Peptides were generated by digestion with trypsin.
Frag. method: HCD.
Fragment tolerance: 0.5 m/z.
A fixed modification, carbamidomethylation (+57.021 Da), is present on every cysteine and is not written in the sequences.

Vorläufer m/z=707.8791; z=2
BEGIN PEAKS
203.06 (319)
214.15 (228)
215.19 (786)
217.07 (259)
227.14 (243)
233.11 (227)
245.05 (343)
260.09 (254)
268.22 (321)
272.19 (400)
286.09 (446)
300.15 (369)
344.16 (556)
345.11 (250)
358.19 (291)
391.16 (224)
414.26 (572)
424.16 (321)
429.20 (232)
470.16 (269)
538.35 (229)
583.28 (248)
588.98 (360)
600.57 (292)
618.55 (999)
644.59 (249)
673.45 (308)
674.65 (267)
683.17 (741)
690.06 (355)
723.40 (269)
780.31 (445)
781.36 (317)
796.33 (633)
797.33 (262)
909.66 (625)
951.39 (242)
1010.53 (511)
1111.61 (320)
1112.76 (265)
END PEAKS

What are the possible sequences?
TTTTTLIYEMLK
Chance of being right: 0.99

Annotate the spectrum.
260.09 y2 +LK | 391.16 y3 +M | 683.17 y5 +YE | 796.33 y6 +I | 909.66 y7 +L | 1010.53 y8 +T | 1111.61 y9 +T | 203.06 b2 +TT | 286.09 b3-H2O | 797.33 y6 M+1 | 1112.76 y9 M+1

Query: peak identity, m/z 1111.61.
Peak m/z 1111.61 -> y9: the last 9 residues (TTLIYEMLK), charge 1+.

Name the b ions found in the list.
b2.